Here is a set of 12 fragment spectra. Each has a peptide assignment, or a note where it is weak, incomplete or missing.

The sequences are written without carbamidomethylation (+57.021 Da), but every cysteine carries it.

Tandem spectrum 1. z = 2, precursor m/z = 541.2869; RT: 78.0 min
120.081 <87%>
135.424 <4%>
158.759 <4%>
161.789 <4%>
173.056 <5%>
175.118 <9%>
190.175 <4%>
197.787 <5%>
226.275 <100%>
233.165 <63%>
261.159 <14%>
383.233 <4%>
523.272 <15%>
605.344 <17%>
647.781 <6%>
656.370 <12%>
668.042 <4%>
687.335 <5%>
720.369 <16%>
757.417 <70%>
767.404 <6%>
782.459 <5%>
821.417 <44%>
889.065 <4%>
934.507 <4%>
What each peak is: 175.12 (y(1) +R), 605.34 (y(5)), 720.37 (y(6) +D), 821.42 (y(7) +T), 934.51 (y(8) +L), 261.16 (b(2) +FL), 656.37 (y(6)-64), 757.42 (y(7)-64), 233.17 (a(2)), 173.06 (DG internal), 120.08 (imm F)
Candidates:
#1 FLTDGM(+15.99)LLR - 0.85
#2 something else - 0.15
PTMs: oxidation on M6 | Theoretical neutral mass: 1080.5638 Da | Error: -4.2 ppm

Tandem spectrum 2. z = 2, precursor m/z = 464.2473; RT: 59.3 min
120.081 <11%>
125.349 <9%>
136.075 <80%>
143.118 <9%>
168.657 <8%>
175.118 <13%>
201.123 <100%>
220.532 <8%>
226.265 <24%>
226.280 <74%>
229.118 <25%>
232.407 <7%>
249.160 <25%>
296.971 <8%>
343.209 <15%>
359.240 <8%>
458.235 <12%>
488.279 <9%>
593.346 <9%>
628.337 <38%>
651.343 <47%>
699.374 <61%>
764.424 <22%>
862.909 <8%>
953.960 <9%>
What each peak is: 175.12 (y(1) +R), 343.21 (y(3) +AP), 458.24 (y(4) +D), 628.34 (y(6) +GL), 699.37 (y(7) +A), 229.12 (b(2) +DL), 201.12 (a(2))
Candidates:
#1 DLAGLDAPR - 0.90
PTMs: none | Theoretical neutral mass: 926.4821 Da | Error: -2.3 ppm

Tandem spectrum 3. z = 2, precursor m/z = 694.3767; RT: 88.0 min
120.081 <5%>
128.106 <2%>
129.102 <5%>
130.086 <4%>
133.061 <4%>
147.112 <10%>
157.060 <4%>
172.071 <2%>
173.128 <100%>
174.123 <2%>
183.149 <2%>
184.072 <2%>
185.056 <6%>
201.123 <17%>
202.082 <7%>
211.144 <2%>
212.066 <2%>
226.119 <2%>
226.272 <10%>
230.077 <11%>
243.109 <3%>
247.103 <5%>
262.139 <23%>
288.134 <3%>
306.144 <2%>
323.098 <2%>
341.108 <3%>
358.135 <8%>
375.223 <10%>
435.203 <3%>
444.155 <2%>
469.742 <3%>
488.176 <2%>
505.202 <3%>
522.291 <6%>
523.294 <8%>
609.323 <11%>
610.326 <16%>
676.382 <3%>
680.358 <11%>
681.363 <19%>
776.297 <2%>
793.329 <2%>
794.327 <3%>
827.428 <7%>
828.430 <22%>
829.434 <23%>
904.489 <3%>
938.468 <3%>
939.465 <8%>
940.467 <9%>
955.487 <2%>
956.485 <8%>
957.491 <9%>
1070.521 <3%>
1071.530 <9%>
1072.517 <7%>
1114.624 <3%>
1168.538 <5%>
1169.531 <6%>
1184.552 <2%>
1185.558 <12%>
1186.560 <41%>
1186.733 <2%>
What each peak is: none
Candidates: no peptide assigned

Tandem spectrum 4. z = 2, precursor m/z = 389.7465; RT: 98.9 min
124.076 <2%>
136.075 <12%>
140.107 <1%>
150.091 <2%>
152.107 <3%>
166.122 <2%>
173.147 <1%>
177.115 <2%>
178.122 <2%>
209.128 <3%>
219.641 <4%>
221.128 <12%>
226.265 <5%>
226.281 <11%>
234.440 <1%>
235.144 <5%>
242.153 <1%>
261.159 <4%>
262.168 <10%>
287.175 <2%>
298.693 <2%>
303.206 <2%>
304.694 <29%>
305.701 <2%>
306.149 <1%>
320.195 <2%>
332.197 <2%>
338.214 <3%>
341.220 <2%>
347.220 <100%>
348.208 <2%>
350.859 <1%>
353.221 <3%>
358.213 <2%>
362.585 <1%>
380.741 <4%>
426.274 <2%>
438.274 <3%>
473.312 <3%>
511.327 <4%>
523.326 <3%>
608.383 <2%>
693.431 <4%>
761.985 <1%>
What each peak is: none
Candidates: unidentified

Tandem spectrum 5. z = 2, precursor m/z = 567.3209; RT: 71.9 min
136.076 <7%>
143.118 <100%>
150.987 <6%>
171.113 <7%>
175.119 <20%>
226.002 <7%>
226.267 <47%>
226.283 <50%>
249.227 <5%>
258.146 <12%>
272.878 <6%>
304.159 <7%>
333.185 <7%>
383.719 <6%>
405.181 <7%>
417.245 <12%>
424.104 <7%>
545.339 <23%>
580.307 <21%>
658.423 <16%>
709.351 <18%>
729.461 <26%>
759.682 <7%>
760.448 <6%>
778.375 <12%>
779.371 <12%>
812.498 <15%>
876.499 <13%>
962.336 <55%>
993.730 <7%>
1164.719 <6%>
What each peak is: none
Candidates: unidentified

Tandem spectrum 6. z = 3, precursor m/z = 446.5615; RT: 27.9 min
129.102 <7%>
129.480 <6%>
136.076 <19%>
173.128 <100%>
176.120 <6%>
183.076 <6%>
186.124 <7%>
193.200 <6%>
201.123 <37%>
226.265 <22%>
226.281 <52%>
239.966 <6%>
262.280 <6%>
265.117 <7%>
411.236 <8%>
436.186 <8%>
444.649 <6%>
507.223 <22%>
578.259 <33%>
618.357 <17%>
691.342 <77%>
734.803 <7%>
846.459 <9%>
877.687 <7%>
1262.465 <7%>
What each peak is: none
Candidates: no peptide assigned

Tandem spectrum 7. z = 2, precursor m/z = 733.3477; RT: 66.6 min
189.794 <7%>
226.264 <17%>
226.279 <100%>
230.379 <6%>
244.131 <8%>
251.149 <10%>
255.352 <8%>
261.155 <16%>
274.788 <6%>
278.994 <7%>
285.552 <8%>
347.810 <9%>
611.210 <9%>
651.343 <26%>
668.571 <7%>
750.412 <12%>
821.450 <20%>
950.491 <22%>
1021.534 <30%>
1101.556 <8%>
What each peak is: none
Candidates: not identified

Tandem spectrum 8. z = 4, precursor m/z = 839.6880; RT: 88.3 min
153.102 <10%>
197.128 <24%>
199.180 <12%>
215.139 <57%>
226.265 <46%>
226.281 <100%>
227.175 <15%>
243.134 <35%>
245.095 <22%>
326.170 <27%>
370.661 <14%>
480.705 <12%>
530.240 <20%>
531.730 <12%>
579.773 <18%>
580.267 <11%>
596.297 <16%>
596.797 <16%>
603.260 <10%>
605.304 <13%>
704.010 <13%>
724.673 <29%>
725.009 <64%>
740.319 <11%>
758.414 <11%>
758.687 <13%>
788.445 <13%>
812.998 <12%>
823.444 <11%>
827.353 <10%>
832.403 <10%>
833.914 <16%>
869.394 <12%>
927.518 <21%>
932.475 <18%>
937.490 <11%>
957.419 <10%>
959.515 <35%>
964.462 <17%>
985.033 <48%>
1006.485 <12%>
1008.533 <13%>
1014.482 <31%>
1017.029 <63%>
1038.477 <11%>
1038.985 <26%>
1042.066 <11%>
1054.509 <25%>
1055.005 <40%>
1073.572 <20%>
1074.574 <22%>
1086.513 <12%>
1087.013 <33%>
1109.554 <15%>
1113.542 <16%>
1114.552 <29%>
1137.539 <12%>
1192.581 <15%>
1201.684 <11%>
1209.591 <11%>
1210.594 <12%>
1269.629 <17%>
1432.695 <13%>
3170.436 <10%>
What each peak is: none
Candidates: unidentified

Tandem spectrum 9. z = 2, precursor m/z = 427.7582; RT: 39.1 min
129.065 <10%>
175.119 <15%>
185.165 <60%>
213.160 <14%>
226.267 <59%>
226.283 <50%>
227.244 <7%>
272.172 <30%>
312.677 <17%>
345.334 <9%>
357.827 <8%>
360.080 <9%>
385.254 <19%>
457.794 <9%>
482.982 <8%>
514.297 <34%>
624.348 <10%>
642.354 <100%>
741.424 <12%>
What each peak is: 175.12 (y(1) +R), 272.17 (y(2) +P), 385.25 (y(3) +I), 514.30 (y(4) +E), 642.35 (y(5) +Q), 741.42 (y(6) +V), 213.16 (b(2) +LV), 624.35 (y(5)-18), 312.68 (y(5)-18^2), 185.17 (a(2))
Candidates:
#1 LVQEIPR - 0.98
PTMs: none | Theoretical neutral mass: 853.5022 Da | Error: -0.4 ppm

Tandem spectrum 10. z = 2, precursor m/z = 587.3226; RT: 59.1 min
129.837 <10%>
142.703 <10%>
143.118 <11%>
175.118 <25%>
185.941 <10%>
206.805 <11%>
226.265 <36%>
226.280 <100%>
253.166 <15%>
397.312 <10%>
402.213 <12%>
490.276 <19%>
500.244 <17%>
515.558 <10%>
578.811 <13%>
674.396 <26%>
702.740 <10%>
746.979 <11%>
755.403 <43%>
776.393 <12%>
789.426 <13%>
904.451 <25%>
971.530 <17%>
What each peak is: none
Candidates: not identified

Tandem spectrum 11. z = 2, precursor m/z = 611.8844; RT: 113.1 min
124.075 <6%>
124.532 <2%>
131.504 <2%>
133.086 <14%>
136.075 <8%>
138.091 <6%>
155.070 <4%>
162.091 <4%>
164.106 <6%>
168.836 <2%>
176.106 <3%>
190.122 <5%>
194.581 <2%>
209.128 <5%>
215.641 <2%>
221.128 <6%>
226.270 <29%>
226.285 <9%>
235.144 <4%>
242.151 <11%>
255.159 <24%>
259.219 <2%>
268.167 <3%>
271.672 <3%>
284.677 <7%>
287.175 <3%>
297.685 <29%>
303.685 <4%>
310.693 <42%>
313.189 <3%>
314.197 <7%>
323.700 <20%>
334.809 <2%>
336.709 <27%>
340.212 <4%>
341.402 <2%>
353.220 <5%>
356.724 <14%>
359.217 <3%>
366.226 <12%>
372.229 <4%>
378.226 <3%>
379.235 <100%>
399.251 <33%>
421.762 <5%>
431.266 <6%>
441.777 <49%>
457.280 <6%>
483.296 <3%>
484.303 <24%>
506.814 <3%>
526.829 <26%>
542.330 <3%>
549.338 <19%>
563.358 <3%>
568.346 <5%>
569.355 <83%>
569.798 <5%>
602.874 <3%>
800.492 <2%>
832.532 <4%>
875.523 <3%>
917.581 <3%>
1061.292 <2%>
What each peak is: none
Candidates: no reliable match

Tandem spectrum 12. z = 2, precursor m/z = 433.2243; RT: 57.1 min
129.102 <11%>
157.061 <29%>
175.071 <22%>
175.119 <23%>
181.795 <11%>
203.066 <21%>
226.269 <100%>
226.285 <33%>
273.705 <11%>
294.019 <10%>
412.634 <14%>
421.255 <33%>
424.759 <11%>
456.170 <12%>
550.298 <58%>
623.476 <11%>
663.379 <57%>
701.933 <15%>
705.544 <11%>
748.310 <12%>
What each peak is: 175.12 (y(1) +R), 421.26 (y(3) +FV), 550.30 (y(4) +E), 663.38 (y(5) +L), 203.07 (b(2) +SD), 175.07 (a(2))
Candidates:
#1 SDLEFVR - 0.80
#2 something else - 0.20

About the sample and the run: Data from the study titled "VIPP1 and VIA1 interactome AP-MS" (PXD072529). Species listed for the study: Synechocystis sp. PCC 6803 and Chlamydomonas reinhardtii. Experimental condition: extract: co-immunoprecipitation eluate, in-gel trypsin digest. Protein cleavage by trypsin. Fragmented using HCD.